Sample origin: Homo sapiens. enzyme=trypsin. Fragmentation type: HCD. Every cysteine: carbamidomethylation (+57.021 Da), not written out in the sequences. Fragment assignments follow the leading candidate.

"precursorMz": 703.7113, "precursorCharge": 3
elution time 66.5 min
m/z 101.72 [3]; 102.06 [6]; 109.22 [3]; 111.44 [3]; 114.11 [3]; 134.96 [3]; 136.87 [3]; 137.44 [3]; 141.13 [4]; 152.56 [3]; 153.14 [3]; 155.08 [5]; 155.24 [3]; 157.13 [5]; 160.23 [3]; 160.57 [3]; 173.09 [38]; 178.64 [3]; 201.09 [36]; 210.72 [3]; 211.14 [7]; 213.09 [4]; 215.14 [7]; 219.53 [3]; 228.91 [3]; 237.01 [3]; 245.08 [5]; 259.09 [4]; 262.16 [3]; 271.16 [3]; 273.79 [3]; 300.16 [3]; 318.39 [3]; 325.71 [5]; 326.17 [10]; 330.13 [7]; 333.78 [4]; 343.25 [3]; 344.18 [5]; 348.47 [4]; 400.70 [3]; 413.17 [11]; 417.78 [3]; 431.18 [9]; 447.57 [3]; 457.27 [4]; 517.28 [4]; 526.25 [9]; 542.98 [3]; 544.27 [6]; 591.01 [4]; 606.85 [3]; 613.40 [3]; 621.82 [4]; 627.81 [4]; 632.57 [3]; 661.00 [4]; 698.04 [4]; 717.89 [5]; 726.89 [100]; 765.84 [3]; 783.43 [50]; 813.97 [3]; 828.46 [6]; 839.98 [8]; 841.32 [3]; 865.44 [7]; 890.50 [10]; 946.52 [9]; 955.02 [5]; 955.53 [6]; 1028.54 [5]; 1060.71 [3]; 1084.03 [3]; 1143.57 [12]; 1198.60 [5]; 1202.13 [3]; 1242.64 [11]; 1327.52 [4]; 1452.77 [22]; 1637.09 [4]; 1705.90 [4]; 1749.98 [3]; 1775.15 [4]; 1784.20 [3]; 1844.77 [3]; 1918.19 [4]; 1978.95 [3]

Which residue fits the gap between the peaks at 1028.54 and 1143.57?
The separation is 115.03, consistent with aspartate (D) at residue mass 115.03.

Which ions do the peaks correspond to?
y(7)	828.46
y(9)	1028.54
y(10)	1143.57
y(11)	1242.64
y(11)++	621.82
y(13)	1452.77
y(13)++	726.89
y(14)++	783.43
y(15)++	839.98
y(16)++	890.50
y(17)++	955.02
b(2)	201.09
b(3)	330.13
b(4)	431.18
b(5)	544.27
y(13)-H2O++	717.89
y(17)-NH3++	946.52
b(4)-H2O	413.17
b(5)-H2O	526.25
a(2)	173.09
parent-NH3+++	698.04
int(LP)	211.14
int(TI)	215.14
int(DE)	245.08
int(EQ(deam))	259.09
int(Q(deam)TI-H2O)	326.17
int(Q(deam)TI)	344.18
int(Q(deam)TIL)	457.27
immonium E	102.06
y(17)++ iso1	955.53

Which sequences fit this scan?
AEQ(deam)TILPLVDEALQHTTTK
Confidence in the match: 99%

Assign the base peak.
What appears at m/z 726.89 is y(13)++, namely the last 13 residues (PLVDEALQHTTTK), charge 2+.